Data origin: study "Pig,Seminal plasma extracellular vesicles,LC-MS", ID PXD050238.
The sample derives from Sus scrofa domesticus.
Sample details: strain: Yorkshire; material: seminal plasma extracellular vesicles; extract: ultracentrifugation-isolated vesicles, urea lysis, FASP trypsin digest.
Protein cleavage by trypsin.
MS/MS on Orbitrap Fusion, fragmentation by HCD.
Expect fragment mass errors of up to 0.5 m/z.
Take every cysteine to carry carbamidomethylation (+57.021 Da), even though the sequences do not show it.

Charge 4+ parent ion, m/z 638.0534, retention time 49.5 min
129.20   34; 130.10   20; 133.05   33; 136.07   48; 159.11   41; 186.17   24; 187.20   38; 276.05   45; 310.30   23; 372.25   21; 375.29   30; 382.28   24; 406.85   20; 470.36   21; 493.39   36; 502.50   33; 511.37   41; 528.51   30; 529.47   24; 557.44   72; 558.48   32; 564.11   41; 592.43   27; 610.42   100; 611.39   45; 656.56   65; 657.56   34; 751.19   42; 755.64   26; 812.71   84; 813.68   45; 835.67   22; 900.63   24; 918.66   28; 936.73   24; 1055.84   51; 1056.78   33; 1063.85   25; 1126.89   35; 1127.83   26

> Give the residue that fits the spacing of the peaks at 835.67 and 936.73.
Delta = 101.06; match: threonine (T) (residue mass 101.05).

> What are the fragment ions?
b5 = 610.42 | y8 = 812.71 | y5 = 557.44 | y6 = 656.56 | y10 = 1055.84 | y8 isotope = 813.68 | b5 isotope = 611.39 | y14^2+ = 751.19 | y11^2+ = 564.11 | imm W = 159.11 | b4 = 511.37 | b4-18 = 493.39 | y11 = 1126.89 | y6 isotope = 657.56 | y10 isotope = 1056.78 | y5 isotope = 558.48 | y10^2+ = 528.51 | b9-18 = 918.66 | b5-18 = 592.43 | y11 isotope = 1127.83 | y7 = 755.64 | b3 = 382.28 | b9 = 936.73 | b8 = 835.67 | y4 = 470.36 | y8^2+ = 406.85

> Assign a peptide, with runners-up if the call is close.
EDHEVPAGTLCDVAGWGVVSHTGR [0.99]

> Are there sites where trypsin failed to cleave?
Missed cleavages: none.

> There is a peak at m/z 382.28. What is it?
That peak, m/z 382.28, is b3: the first 3 residues (EDH), charge 1+.

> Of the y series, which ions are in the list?
y4, y5, y6, y7, y8, y10, y11 and y14.

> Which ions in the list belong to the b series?
b3, b4, b5, b8 and b9.